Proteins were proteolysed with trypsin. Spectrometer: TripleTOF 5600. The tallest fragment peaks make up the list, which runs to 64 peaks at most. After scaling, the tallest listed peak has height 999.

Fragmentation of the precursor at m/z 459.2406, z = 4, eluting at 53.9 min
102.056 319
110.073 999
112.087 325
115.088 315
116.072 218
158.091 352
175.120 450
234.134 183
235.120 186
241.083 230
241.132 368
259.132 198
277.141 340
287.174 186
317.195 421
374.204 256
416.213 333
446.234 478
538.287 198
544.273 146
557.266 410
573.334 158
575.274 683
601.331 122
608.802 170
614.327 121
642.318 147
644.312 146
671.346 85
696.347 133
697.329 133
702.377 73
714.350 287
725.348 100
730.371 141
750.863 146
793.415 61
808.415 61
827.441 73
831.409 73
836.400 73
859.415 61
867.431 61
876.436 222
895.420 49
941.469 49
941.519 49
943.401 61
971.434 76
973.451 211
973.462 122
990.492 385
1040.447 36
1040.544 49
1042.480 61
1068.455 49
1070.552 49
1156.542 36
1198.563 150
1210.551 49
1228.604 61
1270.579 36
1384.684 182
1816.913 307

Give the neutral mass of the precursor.
1832.933 Da. Working: subtract the proton mass 1.00728 from the m/z, then multiply by 4.

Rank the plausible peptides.
HRRPAEENIREEAAR
Confidence: 99%

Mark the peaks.
102.056 -> E immonium; 110.073 -> H immonium; 112.087 -> R-NH3 immonium; 158.091 -> y1-NH3; 175.120 -> y1; 277.141 -> b2-NH3; 317.195 -> y3; 374.204 -> b6^2+; 446.234 -> y4; 544.273 -> y9^2+; 557.266 -> y5-H2O; 575.274 -> y5; 601.331 -> b5-NH3; 608.802 -> y10^2+; 644.312 -> y11^2+; 714.350 -> y6-NH3; 730.371 -> b6-NH3; 750.863 -> b12-NH3^2+; 827.441 -> y7-NH3; 859.415 -> b7-NH3; 876.436 -> b7; 941.469 -> y8-NH3; 973.462 -> b8-NH3; 990.492 -> b8; 1198.563 -> y10-H2O; 1270.579 -> y11-NH3; 1384.684 -> y12

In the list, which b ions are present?
b6, b7 and b8.

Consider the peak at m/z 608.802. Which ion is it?
Identity of m/z 608.802: y10^2+ - the last 10 residues (EENIREEAAR), charge 2+.

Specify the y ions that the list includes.
y1, y3, y4, y5, y9, y10, y11 and y12.

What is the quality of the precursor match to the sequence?
Error -1.1 ppm vs. calculated m/z 459.2411.